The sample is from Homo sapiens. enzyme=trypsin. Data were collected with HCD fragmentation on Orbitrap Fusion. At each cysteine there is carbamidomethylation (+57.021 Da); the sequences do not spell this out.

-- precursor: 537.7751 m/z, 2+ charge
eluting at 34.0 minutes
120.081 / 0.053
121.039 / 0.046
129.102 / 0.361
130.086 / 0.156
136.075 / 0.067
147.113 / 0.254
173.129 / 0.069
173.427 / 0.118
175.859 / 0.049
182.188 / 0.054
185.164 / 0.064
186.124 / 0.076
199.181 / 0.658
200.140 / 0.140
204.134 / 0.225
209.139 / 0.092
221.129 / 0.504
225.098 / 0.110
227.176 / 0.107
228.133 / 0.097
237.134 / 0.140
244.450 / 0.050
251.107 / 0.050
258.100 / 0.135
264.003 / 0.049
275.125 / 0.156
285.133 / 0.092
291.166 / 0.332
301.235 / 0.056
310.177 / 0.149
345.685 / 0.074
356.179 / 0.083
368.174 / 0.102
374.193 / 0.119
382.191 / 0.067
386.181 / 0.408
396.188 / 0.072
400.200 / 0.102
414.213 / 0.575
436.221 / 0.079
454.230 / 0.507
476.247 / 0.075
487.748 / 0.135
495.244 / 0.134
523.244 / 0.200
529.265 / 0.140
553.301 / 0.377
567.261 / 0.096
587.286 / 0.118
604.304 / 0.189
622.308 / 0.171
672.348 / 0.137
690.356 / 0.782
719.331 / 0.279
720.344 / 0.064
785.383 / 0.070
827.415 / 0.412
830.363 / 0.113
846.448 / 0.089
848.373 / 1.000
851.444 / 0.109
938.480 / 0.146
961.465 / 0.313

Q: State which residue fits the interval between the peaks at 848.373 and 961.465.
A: Delta = 113.092; match: leucine or isoleucine (L/I) (residue mass 113.084).

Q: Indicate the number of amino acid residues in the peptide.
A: Its length is 9 residues.

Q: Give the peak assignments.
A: {"147.113": "y1", "476.247": "y4", "604.304": "y5", "719.331": "y6", "848.373": "y7", "961.465": "y8", "227.176": "b2", "129.102": "y1-H2O", "130.086": "y1-NH3", "830.363": "y7-H2O", "199.181": "a2", "529.265": "precursor-NH3++"}

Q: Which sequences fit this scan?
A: {"IIEDQNQSK": 0.99}
Another precursor seems to contribute: HSSSVSLSSGK, charge 2, m/z 538.27; its peaks: y2 204.134, b2 225.098, y3 291.166, b8 785.383, y9 851.444, y10 938.480